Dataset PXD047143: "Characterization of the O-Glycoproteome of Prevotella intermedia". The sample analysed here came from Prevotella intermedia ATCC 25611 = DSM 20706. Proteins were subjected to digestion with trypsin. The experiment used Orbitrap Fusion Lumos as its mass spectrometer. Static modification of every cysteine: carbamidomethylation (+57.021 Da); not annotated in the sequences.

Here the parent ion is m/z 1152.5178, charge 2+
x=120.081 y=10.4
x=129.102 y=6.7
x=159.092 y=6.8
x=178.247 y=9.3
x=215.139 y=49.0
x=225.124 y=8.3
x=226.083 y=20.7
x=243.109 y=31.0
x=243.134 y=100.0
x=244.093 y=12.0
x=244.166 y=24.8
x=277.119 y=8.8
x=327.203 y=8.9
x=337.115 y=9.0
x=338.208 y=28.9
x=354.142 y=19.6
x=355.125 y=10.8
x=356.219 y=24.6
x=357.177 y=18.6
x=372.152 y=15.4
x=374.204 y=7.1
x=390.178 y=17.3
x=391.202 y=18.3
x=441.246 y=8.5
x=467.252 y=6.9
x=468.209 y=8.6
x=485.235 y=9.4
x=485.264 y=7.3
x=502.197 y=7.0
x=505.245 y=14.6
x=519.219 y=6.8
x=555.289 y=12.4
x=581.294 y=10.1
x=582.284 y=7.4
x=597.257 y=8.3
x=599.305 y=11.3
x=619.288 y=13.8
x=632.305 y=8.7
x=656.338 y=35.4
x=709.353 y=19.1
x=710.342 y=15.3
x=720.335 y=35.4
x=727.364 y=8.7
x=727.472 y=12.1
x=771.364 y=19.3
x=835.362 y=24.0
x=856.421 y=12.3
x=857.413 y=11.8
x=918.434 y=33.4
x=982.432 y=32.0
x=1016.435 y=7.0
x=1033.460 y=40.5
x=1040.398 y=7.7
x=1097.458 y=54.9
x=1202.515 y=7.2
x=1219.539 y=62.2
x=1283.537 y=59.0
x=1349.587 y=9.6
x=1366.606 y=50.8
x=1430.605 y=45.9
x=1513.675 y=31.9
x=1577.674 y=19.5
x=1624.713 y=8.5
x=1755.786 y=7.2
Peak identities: nothing assigned
Interpretation: none found
Neutral mass: 2303.021 Da